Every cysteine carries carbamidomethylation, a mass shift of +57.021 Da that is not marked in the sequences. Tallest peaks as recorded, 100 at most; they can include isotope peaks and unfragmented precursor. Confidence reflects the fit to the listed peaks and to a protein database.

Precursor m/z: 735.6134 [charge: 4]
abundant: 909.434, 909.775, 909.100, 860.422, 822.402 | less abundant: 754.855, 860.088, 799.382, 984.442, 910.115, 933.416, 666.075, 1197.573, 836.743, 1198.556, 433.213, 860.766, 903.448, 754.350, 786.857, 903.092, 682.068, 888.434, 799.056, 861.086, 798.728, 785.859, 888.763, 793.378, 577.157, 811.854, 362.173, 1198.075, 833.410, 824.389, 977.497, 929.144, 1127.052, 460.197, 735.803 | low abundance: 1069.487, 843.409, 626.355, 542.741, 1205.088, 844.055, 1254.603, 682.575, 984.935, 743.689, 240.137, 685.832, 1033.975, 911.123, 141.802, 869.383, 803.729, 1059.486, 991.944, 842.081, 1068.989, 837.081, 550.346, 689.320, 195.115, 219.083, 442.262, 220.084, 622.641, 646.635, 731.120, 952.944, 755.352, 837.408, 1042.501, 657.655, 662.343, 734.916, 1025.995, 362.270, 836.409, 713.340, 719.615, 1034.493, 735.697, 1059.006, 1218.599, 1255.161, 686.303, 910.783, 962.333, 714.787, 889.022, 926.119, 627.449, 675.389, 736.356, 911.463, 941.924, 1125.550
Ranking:
1. TLM(+15.99)ALGSLAVTKN(+0.98)DGHYRGDPNWFMK [more likely than not, 70%]
Observed mass: 2938.424 Da
Assignments: 362.173 = b3+, 433.213 = b4+, 626.355 = b7-CH4SO+, 689.320 = y17+++, 719.615 = prec-CH4SO++++, 731.120 = prec-H2O++++, 754.350 = y12++, 798.728 = y21+++, 799.056 = y21+++ isotope, 811.854 = y13++, 822.402 = y6+, 836.409 = y22+++, 836.743 = y22+++ isotope, 837.081 = y22+++ 2nd isotope, 837.408 = y22+++ 3rd isotope, 860.088 = y23+++, 860.422 = y23+++ isotope, 869.383 = y14++, 909.100 = y24+++, 909.434 = y24+++ isotope, 909.775 = y24+++ 2nd isotope, 910.115 = y24+++ 3rd isotope, 933.416 = y15++, 1068.989 = y18++, 1069.487 = y18++ isotope, 1125.550 = y19++, 1197.573 = y21++, 1198.075 = y21++ isotope

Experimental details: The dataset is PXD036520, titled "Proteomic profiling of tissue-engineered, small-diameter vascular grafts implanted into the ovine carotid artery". The sample material stems from Ovis aries. The sample was digested using trypsin. These spectra were measured on timsTOF Pro.